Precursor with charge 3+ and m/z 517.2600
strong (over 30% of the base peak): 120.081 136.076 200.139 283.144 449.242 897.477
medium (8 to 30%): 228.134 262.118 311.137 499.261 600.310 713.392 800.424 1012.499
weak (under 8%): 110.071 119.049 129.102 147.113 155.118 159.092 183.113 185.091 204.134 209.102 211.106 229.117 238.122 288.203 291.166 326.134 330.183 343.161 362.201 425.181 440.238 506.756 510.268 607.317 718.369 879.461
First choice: YFNIDPSLTHASGK (99%)
Modified residues: none; Elemental formula: C70H104N18O22; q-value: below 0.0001; From protein: Lysosome-associated membrane glycoprotein 3 (Lamp3, Q7TST5); Precursor neutral mass: 1548.758 Da; Order taken from the database: Y1-F2
Matched peaks: y1 147.113 | y2 204.134 | y3 291.166 | y4 362.201 | y5 499.261 | y6 600.310 | y7 713.392 | y8 800.424 | y9 897.477 | y9^2 449.242 | y10 1012.499 | y10^2 506.756 | b2 311.137 | b3 425.181 | y1-H2O 129.102 | y9-H2O 879.461 | y9-H2O^2 440.238 | a2 283.144 | PS internal 185.091 | NI-CO internal 200.139 | HA internal 209.102 | NI internal 228.134 | ID internal 229.117 | FN internal 262.118 | NID internal 343.161 | PSLTHA internal 607.317 | immonium H 110.071 | immonium F 120.081 | immonium Y 136.076

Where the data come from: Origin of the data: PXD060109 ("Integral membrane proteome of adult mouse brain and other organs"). Sample species: Mus musculus. The protease used was trypsin.